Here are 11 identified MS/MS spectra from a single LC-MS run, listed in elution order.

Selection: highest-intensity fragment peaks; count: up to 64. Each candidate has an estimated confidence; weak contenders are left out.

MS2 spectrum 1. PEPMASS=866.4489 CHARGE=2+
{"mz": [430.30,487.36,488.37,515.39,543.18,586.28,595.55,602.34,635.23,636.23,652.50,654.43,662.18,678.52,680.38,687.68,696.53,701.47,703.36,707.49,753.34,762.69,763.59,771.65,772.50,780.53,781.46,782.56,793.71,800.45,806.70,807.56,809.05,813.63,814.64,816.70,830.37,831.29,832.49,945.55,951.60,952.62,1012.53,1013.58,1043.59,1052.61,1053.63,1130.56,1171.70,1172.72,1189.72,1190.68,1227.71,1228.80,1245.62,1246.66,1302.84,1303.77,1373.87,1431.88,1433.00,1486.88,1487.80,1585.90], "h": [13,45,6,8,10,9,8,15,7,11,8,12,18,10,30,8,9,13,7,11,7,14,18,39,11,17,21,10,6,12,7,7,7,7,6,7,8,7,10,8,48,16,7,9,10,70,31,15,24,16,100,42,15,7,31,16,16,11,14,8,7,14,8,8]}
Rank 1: TAQEIHTSYVDAGIVK
Confidence: 99%
Other candidates: none found
Protein: DUF1410 domain-containing protein (mhp447, Q600K8)
Fragment ions:
- y11, 1189.72
- y10, 1052.61
- y9, 951.60
- y5, 487.36
- y11 M+1, 1190.68
- y14-H2O++, 771.65
- b11, 1245.62
- y10 M+1, 1053.63
- b6, 680.38
- y11-H2O, 1171.70
- b7, 781.46
- y14++, 780.53
- y12, 1302.84
- b11 M+1, 1246.66
- y9 M+1, 952.62
- y11-H2O M+1, 1172.72
- b10, 1130.56
- y6, 602.34
- b11-H2O, 1227.71
- b14, 1486.88
- y7, 701.47
- b4, 430.30
- y12 M+1, 1303.77
- b5, 543.18
- b7 M+1, 782.56
- b9-H2O, 1013.58
- y11++, 595.55
- a5, 515.39
- b15, 1585.90
- y13, 1431.88
- b14 M+1, 1487.80
- a7, 753.34
- b11-H2O M+1, 1228.80
- y13 M+1, 1433.00
- y5 M+1, 488.37

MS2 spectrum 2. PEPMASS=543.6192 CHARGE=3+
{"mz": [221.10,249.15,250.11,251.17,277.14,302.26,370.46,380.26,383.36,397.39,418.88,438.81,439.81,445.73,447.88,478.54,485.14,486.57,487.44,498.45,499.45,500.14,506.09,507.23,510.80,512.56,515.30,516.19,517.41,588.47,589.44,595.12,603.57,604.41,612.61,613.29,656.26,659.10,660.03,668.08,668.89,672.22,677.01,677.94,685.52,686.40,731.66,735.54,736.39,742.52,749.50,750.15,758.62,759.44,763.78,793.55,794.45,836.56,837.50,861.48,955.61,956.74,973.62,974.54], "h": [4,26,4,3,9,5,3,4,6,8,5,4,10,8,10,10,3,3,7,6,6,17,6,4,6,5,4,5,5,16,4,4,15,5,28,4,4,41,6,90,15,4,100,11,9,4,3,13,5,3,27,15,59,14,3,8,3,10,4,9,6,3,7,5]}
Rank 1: LYEHIHTFAEQIK
Confidence: 99%
Other candidates: none found
Protein: Lon protease (lon, Q600B5)
Fragment ions:
- y11++, 677.01
- y11-H2O++, 668.08
- y12++, 758.62
- y10++ or b10-H2O++, 612.61
- y12-H2O++, 749.50
- y5, 588.47
- y10-H2O++, 603.57
- y6, 735.54
- b7++, 447.88
- y8-H2O++, 478.54
- y7, 836.56
- b2, 277.14
- b11++, 685.52
- b6++, 397.39
- b6, 793.55
- y8, 973.62
- y8++, 487.44
- y4-H2O, 499.45
- y8-H2O, 955.61
- y6 M+1, 736.39
- y7++, 418.88
- y8 M+1, 974.54
- y4, 517.41
- y7 M+1, 837.50
- y5 M+1, 589.44
- y8-H2O M+1, 956.74
- b6 M+1, 794.45

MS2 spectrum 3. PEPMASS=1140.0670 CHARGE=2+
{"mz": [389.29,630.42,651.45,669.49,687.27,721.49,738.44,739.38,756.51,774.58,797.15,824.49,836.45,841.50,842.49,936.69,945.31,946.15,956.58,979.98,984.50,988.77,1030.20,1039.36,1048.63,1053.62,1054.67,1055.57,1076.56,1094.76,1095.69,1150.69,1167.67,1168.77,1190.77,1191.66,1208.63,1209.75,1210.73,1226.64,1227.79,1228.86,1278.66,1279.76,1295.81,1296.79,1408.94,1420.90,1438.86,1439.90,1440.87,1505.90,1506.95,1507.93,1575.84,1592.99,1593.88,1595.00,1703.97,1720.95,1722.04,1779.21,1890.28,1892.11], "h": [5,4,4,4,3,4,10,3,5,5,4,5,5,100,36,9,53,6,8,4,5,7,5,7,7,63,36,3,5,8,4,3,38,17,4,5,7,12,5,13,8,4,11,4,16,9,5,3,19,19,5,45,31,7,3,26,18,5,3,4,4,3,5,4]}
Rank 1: TTTSPAQSPIQNPDPNQIDVR
Confidence: 99%
Other candidates: none found
Protein: PB1 domain-containing protein (mhp683, Q5ZZM4)
Fragment ions:
- y7, 841.50
- y9, 1053.62
- y17++, 945.31
- y13, 1505.90
- y10, 1167.67
- y9 M+1, 1054.67
- y7 M+1, 842.49
- y13 M+1, 1506.95
- y14, 1592.99
- b14 M+1, 1439.90
- b14, 1438.86
- y14 M+1, 1593.88
- y10 M+1, 1168.77
- y11, 1295.81
- b12, 1226.64
- b12-NH3, 1209.75
- y11-NH3, 1278.66
- y11 M+1, 1296.79
- b11-H2O, 1094.76
- y8, 956.58
- b12 M+1, 1227.79
- y18++, 988.77
- b12-H2O, 1208.63
- b10, 984.50
- b12-NH3 M+1, 1210.73
- y19-H2O++, 1030.20
- b8-H2O, 756.51
- y7-NH3, 824.49
- b8, 774.58
- y3, 389.29
- y12, 1408.94
- y5, 630.42
- b7-H2O, 669.49
- y14++, 797.15
- y15, 1720.95
- y11-NH3 M+1, 1279.76
- y15 M+1, 1722.04
- y14-NH3, 1575.84
- y10-NH3, 1150.69
- b14-H2O, 1420.90
- y15-NH3, 1703.97

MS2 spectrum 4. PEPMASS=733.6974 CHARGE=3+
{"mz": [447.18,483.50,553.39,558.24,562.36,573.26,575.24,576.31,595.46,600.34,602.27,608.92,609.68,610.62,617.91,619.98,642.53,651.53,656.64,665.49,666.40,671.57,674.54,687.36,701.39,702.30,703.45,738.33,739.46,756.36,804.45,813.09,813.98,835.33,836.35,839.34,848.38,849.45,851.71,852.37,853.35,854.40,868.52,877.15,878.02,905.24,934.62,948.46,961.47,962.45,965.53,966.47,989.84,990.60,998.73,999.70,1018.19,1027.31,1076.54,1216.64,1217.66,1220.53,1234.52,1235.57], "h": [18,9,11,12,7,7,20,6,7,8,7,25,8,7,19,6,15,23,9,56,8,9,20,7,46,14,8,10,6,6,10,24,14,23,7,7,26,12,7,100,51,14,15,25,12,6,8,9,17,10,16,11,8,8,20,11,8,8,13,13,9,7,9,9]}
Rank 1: KFNPDVFLDGTINYQDQGK
Confidence: 99%
Other candidates: none found
Protein: Uncharacterized protein (mhp275, Q601C7)
Fragment ions:
- y7, 852.37
- b12-H2O++, 665.49
- y7 M+1, 853.35
- b6, 701.39
- b7, 848.38
- b15++, 877.15
- b11-H2O++, 608.92
- b14++, 813.09
- y7-NH3, 835.33
- b17++, 998.73
- y5, 575.24
- b12++, 674.54
- b11++, 617.91
- y4, 447.18
- b8, 961.47
- y8, 965.53
- b6 M+1, 702.30
- b9, 1076.54
- y5-NH3 or b10-H2O++, 558.24
- b7 M+1, 849.45
- y10-H2O++, 553.39
- y8 M+1, 966.47
- y6, 738.33
- b11, 1234.52
- b11 M+1, 1235.57
- y8-NH3, 948.46
- b18-H2O++, 1018.19
- b16++, 934.62
- y7-NH3 M+1, 836.35
- y10++, 562.36
- b5, 602.27
- y11-H2O, 1220.53
- y5 M+1, 576.31
- y11++, 619.98
- y6 M+1, 739.46

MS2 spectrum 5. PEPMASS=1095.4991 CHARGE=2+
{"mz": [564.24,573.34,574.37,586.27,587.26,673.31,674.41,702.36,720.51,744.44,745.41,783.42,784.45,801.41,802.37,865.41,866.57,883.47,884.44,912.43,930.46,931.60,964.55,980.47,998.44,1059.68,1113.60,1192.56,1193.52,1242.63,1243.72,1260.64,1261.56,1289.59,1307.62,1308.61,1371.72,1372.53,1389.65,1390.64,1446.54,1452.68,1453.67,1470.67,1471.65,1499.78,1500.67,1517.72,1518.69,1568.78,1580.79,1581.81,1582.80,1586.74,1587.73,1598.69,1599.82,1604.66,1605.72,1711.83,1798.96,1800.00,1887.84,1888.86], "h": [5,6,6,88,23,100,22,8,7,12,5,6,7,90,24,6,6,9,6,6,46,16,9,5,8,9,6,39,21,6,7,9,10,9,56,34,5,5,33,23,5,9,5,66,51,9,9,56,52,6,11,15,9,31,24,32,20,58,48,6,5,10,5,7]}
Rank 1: VYESLQYDDFEGASPWQR
Confidence: 90%
Other candidates: none found
Protein: Uncharacterized protein (mhp478, Q600H7)
Fragment ions:
- y5, 673.31
- y7, 801.41
- y4, 586.27
- y12, 1470.67
- b14, 1604.66
- b13, 1517.72
- y11, 1307.62
- b13 M+1, 1518.69
- y12 M+1, 1471.65
- b14 M+1, 1605.72
- y8, 930.46
- y10, 1192.56
- y11 M+1, 1308.61
- b11, 1389.65
- y13, 1598.69
- b14-H2O, 1586.74
- b14-H2O M+1, 1587.73
- y7 M+1, 802.37
- y4 M+1, 587.26
- b11 M+1, 1390.64
- y5 M+1, 674.41
- y10 M+1, 1193.52
- y13 M+1, 1599.82
- y8 M+1, 931.60
- y6, 744.44
- y13-H2O, 1580.79
- b10, 1260.64
- y11-H2O, 1289.59
- b13-H2O, 1499.78
- y12-H2O, 1452.68
- b7, 883.47
- y16++, 964.55
- b8, 998.44
- b6-H2O, 702.36
- b6, 720.51
- y7-NH3, 784.45
- b16 M+1, 1888.86
- y8-H2O, 912.43
- b9, 1113.60
- y7-H2O, 783.42
- b7-NH3, 866.57
- b7 M+1, 884.44
- y14, 1711.83
- b10-H2O, 1242.63
- b7-H2O, 865.41
- y15, 1798.96
- b12, 1446.54
- y6 M+1, 745.41
- b11-H2O, 1371.72
- a5, 564.24
- b16, 1887.84
- b8-H2O, 980.47

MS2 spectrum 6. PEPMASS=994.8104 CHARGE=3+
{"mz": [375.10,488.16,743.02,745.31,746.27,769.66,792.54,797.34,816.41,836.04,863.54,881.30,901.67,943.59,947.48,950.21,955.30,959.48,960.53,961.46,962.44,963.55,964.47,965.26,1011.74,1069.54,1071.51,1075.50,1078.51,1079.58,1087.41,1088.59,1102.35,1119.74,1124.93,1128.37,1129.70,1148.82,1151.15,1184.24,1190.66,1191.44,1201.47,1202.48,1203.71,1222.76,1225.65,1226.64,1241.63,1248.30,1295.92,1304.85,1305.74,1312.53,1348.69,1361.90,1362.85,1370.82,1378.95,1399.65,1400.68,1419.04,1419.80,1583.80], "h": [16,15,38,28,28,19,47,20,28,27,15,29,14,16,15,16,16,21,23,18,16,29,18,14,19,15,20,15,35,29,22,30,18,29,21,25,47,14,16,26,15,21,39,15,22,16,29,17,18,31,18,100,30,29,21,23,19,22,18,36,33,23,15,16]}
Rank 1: IIADEVDKEDLENVSSFDFAEQINNK
Confidence: 99%
Other candidates: none found
Protein: RNA polymerase sigma factor (rpoD, Q601Y8)
Fragment ions:
- b23++, 1304.85
- b14++, 792.54
- b13++, 743.02
- y12, 1399.65
- y9, 1078.51
- y12 M+1, 1400.68
- b22++, 1248.30
- b20++, 1119.74
- y8, 963.55
- y11, 1312.53
- y9 M+1, 1079.58
- y10, 1225.65
- y7, 816.41
- y6, 745.31
- b15++, 836.04
- b21++, 1184.24
- b10, 1128.37
- b25++, 1419.04
- b24++, 1361.90
- b12, 1370.82
- y8 M+1, 964.47
- y24++, 1378.95
- b11, 1241.63
- y10 M+1, 1226.64
- b14, 1583.80
- y3, 375.10
- y4, 488.16

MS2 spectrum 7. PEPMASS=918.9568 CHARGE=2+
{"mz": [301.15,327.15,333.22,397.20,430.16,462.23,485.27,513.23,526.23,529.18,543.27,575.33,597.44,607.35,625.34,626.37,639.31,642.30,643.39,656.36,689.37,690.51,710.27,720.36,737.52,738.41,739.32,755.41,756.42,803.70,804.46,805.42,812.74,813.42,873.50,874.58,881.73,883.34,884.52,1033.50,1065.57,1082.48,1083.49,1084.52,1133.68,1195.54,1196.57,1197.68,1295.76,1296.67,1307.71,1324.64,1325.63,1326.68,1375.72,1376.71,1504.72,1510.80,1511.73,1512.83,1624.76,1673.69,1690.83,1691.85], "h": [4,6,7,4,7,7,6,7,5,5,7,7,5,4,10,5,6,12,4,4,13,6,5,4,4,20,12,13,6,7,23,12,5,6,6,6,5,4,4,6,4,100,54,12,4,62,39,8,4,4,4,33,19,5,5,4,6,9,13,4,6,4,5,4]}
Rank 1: VLNWELYDDNLESVK
Confidence: 99%
Other candidates: none found
Protein: PDxFFG protein (mhp165, Q601N7)
Fragment ions:
- y9, 1082.48
- y10, 1195.54
- y9 M+1, 1083.49
- y10 M+1, 1196.57
- y11, 1324.64
- y7, 804.46
- b6-NH3, 738.41
- y11 M+1, 1325.63
- y6, 689.37
- b6, 755.41
- b5, 642.30
- y7 M+1, 805.42
- b6-NH3 M+1, 739.32
- b5-NH3, 625.34
- y12, 1510.80
- y3, 333.22
- y4, 462.23
- b4, 513.23
- y5, 575.33
- b6 M+1, 756.42
- b12, 1504.72
- y13, 1624.76
- b8, 1033.50
- b3, 327.15
- a4, 485.27
- y6 M+1, 690.51
- b5-NH3 M+1, 626.37
- b14, 1690.83
- b11, 1375.72
- b5 M+1, 643.39
- b14-NH3, 1673.69
- b6-H2O, 737.52
- b11 M+1, 1376.71
- b14 M+1, 1691.85

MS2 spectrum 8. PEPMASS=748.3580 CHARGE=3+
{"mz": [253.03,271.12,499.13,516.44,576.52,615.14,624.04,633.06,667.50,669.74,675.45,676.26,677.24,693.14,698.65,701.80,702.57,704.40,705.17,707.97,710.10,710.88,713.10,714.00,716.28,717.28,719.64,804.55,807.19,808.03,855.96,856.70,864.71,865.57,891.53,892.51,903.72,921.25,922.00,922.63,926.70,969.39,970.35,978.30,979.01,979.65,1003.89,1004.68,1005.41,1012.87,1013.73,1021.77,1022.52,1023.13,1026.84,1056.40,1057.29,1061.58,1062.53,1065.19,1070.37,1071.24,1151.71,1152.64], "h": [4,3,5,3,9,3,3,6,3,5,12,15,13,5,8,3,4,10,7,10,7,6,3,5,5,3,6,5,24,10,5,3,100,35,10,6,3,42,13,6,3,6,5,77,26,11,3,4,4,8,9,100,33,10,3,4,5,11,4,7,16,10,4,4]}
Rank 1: NSSNLDNFSIFLSHDEIYK
Confidence: 99%
Other candidates: none found
Protein: RNA polymerase sigma factor (rpoD, Q601Y8)
Fragment ions:
- y14++, 864.71
- y17++, 1021.77
- y16++, 978.30
- y15++, 921.25
- y13++, 807.19
- b9, 979.65
- y7, 891.53
- y9++, 576.52
- y18++, 1065.19
- y10++, 633.06
- y6, 804.55
- y9, 1151.71
- y8, 1004.68
- y9 M+1, 1152.64
- b3-H2O, 271.12
- b5, 516.44

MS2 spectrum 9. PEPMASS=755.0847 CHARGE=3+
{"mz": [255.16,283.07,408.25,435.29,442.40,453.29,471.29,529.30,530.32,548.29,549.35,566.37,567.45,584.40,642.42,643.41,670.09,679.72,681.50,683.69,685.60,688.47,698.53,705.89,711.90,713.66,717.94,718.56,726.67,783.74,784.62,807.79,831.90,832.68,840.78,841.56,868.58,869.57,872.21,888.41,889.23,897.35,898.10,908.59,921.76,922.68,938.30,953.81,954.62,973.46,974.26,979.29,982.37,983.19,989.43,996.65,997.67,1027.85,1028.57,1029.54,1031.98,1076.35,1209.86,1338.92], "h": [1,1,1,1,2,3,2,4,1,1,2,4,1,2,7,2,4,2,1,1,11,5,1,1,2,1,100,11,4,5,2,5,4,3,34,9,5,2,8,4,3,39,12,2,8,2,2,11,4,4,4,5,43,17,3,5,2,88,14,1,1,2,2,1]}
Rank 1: GGSVGLLNNLENVQIILSAHSK
Confidence: 99%
Other candidates: none found
Protein: Acyl carrier protein phosphodiesterase (acpD, Q600K2)
Fragment ions:
- y18++, 982.37
- y16++, 897.35
- y15++, 840.78
- y17++, 953.81
- y6, 642.42
- y14++, 783.74
- y9, 996.65
- y8, 868.58
- y5, 529.30
- y12++, 670.09
- y13++, 726.67
- b7-H2O, 566.37
- b6-H2O, 453.29
- y9 M+1, 997.67
- y8 M+1, 869.57
- y6 M+1, 643.41
- b7-H2O M+1, 567.45
- y5 M+1, 530.32

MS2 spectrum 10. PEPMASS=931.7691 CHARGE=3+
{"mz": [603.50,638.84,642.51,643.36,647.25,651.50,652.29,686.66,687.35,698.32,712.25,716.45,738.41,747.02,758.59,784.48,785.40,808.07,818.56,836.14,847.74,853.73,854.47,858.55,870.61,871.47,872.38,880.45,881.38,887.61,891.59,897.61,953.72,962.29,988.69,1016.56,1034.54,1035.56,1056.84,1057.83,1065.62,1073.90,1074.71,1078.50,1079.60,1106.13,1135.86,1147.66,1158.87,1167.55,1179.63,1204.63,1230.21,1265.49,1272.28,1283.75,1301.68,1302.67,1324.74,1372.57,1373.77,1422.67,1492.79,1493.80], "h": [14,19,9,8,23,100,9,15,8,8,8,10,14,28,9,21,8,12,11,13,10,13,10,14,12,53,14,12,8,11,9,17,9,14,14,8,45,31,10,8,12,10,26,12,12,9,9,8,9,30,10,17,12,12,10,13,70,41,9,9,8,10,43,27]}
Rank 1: TDPFWGNIFTNQAPGLYSSNTFSTK
Confidence: 90%
Other candidates: none found
Protein: DUF1410 domain-containing protein (mhp447, Q600K8)
Fragment ions:
- y12++, 651.50
- y12, 1301.68
- y8, 871.47
- y9, 1034.54
- b13, 1492.79
- y12 M+1, 1302.67
- y9 M+1, 1035.56
- y21++, 1167.55
- b13++, 747.02
- b13 M+1, 1493.80
- b5, 647.25
- y7, 784.48
- y11, 1204.63
- y16++, 858.55
- y8 M+1, 872.38
- y18++, 988.69
- b17++, 962.29
- b9, 1078.50
- b22++, 1230.21
- y15++, 808.07
- b16++, 880.45
- y8-NH3, 854.47
- b10, 1179.63
- b20++, 1106.13
- y7 M+1, 785.40
- y10, 1147.66
- y9-H2O, 1016.56

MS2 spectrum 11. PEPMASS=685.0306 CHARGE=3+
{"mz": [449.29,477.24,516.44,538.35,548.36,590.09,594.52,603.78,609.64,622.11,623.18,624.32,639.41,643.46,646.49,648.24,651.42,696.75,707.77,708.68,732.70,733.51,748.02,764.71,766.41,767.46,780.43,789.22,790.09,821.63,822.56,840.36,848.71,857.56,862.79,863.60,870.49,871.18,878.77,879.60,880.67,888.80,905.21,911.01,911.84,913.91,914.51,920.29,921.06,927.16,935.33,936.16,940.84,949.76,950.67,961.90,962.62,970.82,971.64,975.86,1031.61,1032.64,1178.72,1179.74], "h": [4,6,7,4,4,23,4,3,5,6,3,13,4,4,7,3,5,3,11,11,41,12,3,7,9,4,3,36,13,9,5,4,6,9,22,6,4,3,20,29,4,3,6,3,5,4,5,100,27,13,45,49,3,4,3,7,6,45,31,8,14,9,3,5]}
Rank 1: ITDFIATIFPLNHFEFK
Confidence: 99%
Other candidates: none found
Protein: ATP synthase gamma chain (mhp480, Q600H5)
Fragment ions:
- y15++, 920.29
- y16++, 970.82
- y12++, 732.70
- y13++, 789.22
- y9++, 590.09
- y14++, 862.79
- y8, 1031.61
- y8 M+1, 1032.64
- y6, 821.63
- b8-H2O, 857.56
- y10++, 646.49
- y8++, 516.44
- b4, 477.24
- y6 M+1, 822.56
- b6-H2O, 643.46
- y9, 1178.72

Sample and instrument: The study's record names Mesomycoplasma hyopneumoniae 232 and Mycoplasma feriruminatoris. Enzyme: trypsin. The mass spectrometer used was LTQ Orbitrap Velos, with CID as the fragmentation method. Fragment tolerance: 0.5 m/z.